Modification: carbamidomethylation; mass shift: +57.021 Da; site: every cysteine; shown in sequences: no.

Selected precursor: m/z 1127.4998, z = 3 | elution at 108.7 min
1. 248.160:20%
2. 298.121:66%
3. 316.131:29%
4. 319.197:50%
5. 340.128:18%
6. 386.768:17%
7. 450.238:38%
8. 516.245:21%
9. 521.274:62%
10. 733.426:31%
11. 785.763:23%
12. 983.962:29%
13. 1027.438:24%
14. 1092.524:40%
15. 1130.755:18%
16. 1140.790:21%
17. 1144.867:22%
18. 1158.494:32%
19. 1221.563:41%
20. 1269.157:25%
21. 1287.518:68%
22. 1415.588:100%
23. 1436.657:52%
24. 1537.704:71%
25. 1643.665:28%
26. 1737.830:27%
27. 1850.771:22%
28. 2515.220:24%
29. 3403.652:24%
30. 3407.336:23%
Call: ALNSSDSTHNMEQPMSITSQEDDELVAMATK - fairly confident, 90%
PTMs: none
Monoisotopic mass: 3379.4854 Da
Precursor mass error: -2.3 ppm
Matched intensity: 73%
Bond coverage: 14 of 30
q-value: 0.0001
Precursor neutral mass: 3379.478 Da
Annotated peaks: {"248.160": "y2", "298.121": "PMS-H2O internal", "316.131": "PMS internal", "319.197": "y3", "450.238": "y4", "521.274": "y5", "733.426": "y7", "1027.438": "b10", "1092.524": "y10", "1158.494": "b11", "1221.563": "y11", "1287.518": "b12", "1415.588": "b13", "1436.657": "y13", "1537.704": "y14", "1643.665": "b15", "1737.830": "y16"}

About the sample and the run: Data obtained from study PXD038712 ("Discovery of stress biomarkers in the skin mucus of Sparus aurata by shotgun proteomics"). The sample was sourced from Sparus aurata. Sample details: material: skin mucus; treatment: hypoxia. Digested with trypsin. Note that the instrument was Q Exactive.